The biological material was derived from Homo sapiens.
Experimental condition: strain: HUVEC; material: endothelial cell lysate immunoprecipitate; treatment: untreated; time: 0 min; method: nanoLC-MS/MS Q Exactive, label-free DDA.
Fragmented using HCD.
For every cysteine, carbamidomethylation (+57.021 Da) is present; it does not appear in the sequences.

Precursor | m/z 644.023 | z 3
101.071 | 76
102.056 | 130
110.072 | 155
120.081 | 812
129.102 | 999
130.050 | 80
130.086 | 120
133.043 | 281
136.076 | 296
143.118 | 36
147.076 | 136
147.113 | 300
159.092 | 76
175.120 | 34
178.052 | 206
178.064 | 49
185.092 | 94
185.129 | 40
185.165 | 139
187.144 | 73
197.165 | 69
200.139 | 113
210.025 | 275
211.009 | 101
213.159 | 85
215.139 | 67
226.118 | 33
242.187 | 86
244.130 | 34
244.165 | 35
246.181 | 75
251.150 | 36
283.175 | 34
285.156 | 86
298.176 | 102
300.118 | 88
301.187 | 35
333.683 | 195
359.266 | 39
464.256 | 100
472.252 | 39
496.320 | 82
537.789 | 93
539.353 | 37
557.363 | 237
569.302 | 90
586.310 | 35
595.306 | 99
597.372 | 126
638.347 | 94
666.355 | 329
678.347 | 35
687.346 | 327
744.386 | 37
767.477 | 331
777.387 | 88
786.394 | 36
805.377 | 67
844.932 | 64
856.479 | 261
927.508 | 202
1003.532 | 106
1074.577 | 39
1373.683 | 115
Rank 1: KLTTLPSDFCGLTHLVK
Estimated confidence: 99%
Mods: only the fixed ones
Source protein: Leucine-rich repeat-containing protein 59 (LRRC59, Q96AG4)
Protein positions: 50-66
Protein's organism: Homo sapiens
Precursor neutral mass: 1929.047 Da
Matched peaks: y1 at 147.113, y2 at 246.181, y3 at 359.266, y4 at 496.320, y5 at 597.372, y7 at 767.477, y8 at 927.508, y8++ at 464.256, y9 at 1074.577, y9++ at 537.789, y10++ at 595.306, y12 at 1373.683, y12++ at 687.346, y15++ at 844.932, b2 at 242.187, b5 at 557.363, b8 at 856.479, b9 at 1003.532, b14++ at 786.394, y1-H2O at 129.102, y1-NH3 at 130.086, y12-H2O++ at 678.347, b5-H2O at 539.353, b14-H2O++ at 777.387, precursor-NH3+++ at 638.347, internal-PS at 185.092, internal-LV-CO at 185.165, internal-LT-CO at 187.144, internal-LV at 213.159, internal-LT at 215.139, internal-HL at 251.150, internal-LPS at 298.176, internal-PSD at 300.118, H immonium at 110.072, F immonium at 120.081, C(cam) immonium at 133.043